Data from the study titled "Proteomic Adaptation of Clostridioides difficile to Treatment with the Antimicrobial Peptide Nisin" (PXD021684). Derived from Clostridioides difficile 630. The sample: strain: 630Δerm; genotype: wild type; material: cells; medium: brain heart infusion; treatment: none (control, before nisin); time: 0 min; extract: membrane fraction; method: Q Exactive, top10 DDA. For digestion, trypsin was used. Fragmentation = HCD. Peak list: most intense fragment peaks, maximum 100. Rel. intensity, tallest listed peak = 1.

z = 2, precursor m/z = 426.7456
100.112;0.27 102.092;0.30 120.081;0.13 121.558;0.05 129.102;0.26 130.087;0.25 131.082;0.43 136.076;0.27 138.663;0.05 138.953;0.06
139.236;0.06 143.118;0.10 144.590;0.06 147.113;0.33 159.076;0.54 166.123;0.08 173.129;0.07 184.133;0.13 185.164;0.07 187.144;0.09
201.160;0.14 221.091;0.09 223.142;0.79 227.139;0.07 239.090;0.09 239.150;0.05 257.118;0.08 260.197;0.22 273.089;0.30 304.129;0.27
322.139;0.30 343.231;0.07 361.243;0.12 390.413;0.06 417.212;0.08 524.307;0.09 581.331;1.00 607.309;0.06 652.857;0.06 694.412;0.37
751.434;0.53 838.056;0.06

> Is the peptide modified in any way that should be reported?
The answer is no.

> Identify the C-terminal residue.
K (lysine).

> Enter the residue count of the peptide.
It has 8 residues.

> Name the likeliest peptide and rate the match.
TGLGYTLK
Confidence: almost certain
Next best: none

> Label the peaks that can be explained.
ion	m/z
y5	581.331
b2	159.076
y7	751.434
a2	131.082
y6	694.412
y1	147.113
int GYT	322.139
imm Y	136.076
int GYT-H2O	304.129
y1-H2O	129.102
y1-NH3	130.087
y2	260.197
y3	361.243
int GY	221.091
y4	524.307
y3-H2O	343.231